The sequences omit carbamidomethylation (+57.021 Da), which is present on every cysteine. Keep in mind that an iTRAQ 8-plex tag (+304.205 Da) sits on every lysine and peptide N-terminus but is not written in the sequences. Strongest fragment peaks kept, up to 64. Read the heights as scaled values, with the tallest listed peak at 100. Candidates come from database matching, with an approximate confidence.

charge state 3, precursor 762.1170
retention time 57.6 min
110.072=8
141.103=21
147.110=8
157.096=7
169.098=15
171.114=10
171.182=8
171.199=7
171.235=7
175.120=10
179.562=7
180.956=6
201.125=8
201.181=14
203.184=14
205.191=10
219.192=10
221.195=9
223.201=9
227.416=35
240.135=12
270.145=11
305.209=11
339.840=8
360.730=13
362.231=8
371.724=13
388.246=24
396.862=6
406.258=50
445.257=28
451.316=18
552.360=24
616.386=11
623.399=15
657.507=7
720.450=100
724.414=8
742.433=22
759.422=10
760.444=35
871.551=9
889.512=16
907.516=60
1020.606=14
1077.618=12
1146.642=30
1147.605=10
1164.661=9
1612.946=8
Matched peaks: 451.316 y1, 552.360 y2, 623.399 y3, 720.450 y4, 360.730 y4(2+), 406.258 b1, 616.386 b3, 760.444 b5, 907.516 b6, 1020.606 b7, 1077.618 b8, 1164.661 b9, 742.433 b5-18, 889.512 b6-18, 1146.642 b9-18, 141.103 int. PA-28, 169.098 int. PA, 270.145 int. PAT, 305.209 cleaved tag
Candidate sequences:
  TPIGSFLGSLSSLPATK	confident, 99%
Elemental formula: C90[13C]14H174N24[15N]2O30
Theoretical neutral mass: 2283.3300 Da
Matched intensity: 59%
Protein match: Acetyl-CoA acetyltransferase, mitochondrial (ACAT1, A0A8C2RP62)
Organism: Capra hircus
Residues whose order the peaks leave open: P2-I3, G4-S5, L10-L13

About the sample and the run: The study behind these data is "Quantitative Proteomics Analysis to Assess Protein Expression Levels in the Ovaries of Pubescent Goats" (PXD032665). The sample is from Capra hircus. Sample details: strain: Anhui white goat; material: ovary; itraq mix: prepubertal and pubertal ovaries. Peptides were generated by digestion with trypsin. Mass spectrometer: Q Exactive HF.